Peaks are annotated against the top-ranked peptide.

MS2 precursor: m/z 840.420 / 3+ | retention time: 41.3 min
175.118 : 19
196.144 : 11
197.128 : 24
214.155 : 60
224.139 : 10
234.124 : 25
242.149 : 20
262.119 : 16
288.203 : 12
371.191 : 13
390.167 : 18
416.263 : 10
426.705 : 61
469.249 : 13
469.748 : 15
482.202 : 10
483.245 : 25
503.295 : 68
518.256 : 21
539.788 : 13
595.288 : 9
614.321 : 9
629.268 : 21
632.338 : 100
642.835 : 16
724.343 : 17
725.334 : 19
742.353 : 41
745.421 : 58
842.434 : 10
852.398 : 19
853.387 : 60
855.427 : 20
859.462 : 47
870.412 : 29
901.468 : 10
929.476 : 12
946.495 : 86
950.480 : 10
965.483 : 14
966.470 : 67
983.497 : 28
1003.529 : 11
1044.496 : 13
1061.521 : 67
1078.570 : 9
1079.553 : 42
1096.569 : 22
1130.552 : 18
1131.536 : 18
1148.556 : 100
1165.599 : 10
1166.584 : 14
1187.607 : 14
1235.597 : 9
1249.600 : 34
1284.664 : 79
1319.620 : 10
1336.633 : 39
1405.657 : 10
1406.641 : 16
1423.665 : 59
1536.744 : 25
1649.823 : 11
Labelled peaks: 175.118 (y1), 214.155 (a2), 224.139 (b2-H2O), 242.149 (b2), 288.203 (y2), 416.263 (y3), 426.705 (b7-H2O(2+)), 482.202 (SEHQ internal), 483.245 (b8-H2O(2+)), 503.295 (y4), 539.788 (b9-H2O(2+)), 614.321 (y5-H2O), 632.338 (y5), 724.343 (b6-H2O), 725.334 (b6-NH3), 742.353 (b6), 745.421 (y6), 842.434 (y7-NH3), 852.398 (b7-H2O), 853.387 (b7-NH3), 859.462 (y7), 870.412 (b7), 929.476 (y8-NH3), 946.495 (y8), 965.483 (b8-H2O), 966.470 (b8-NH3), 983.497 (b8), 1044.496 (y9-NH3), 1061.521 (y9), 1078.570 (b9-H2O), 1079.553 (b9-NH3), 1096.569 (b9), 1130.552 (y10-H2O), 1131.536 (y10-NH3), 1148.556 (y10), 1165.599 (b10-H2O), 1166.584 (b10-NH3), 1249.600 (y11), 1319.620 (y12-NH3), 1336.633 (y12), 1405.657 (y13-H2O), 1406.641 (y13-NH3), 1423.665 (y13), 1536.744 (y14), 1649.823 (y15)
Best match: QIFSEHQILSSTSDSNLESQLR [99%]
Matched intensity: 80%
Cleavages seen: 17 of 21
Order taken from the database: Q1-I2, F3-H6

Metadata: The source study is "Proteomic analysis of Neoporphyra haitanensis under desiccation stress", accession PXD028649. Sample source (organism): Pyropia haitanensis. Freeze-dried thalli lysed in SDT buffer, acetone-precipitated, trypsin-digested, desalted; peptides fractionated and analysed by nano-LC (Easy-nLC 1200, PepMap C18) MS/MS on an Orbitrap Fusion Lumos; label-free quantification. Proteins were cut into peptides with trypsin. Spectra from Orbitrap Fusion Lumos, fragmentation method HCD.